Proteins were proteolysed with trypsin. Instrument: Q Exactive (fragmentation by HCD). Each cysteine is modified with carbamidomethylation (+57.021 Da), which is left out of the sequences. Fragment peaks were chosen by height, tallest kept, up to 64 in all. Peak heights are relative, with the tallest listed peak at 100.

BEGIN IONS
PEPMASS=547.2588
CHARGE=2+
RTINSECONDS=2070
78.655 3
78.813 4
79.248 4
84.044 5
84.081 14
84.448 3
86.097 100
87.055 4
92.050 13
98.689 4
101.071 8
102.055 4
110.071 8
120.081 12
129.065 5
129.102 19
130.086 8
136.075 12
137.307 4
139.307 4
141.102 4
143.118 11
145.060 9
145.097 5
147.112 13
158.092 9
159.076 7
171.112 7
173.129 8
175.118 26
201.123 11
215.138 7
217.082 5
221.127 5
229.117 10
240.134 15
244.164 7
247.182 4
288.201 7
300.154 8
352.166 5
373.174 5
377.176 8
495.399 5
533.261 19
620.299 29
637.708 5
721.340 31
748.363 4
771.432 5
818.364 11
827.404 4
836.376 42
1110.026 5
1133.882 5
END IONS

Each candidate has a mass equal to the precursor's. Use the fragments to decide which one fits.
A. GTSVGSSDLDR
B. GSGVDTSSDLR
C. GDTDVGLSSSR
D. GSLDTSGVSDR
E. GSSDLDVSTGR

D; GSLDTSGVSDR. Matched b and y ions by option: 2 for A, 3 for B, 1 for C, 8 for D and 2 for E.

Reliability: 0.99
Peaks accounted for: 86.097 imm(L/I), 836.376 y8+, 721.340 y7+, 620.299 y6+, 175.118 y1+, 533.261 y5+, 240.134 b3-H2O+, 201.123 int(SL), 818.364 y8-H2O+, 229.117 int(LD), 145.060 b2+, 158.092 y1-NH3+, 377.176 y3+, 173.129 int(SL-CO), 373.174 b4+, 217.082 int(DT), 352.166 y7-H2O++